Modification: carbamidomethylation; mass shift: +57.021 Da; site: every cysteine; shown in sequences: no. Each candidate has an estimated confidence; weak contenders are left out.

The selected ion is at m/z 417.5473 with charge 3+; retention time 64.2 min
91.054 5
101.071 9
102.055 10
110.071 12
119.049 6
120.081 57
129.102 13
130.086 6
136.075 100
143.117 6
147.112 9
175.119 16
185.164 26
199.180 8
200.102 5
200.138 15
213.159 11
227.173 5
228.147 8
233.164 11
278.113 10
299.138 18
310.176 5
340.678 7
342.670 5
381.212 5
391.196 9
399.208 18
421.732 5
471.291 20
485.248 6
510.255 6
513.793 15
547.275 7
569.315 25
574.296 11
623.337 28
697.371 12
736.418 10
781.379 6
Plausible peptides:
1. YYNLQGISHR	fairly high
Modified residues: none
Chemical formula: C56H83N17O16
Error: -0.2 ppm
Share of listed intensity explained: 40%
Cleavages seen: 4 of 9
Protein's organism: Homo sapiens
Ion assignments: [(101.071, "Imm-Q"), (110.071, "Imm-H"), (136.075, "Imm-Y"), (175.119, "y1+"), (299.138, "a2+"), (340.678, "y6-NH3++"), (391.196, "internal YNL"), (399.208, "y3+"), (569.315, "y5+"), (697.371, "y6+")]

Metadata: The sample was sourced from Homo sapiens. Sample details: strain: K562; treatment: none (nuclear proteome); extract: nuclear extract, FASP digest; method: label-free, SAX fractionation; fraction: SAX pH 8. Fragmented by HCD.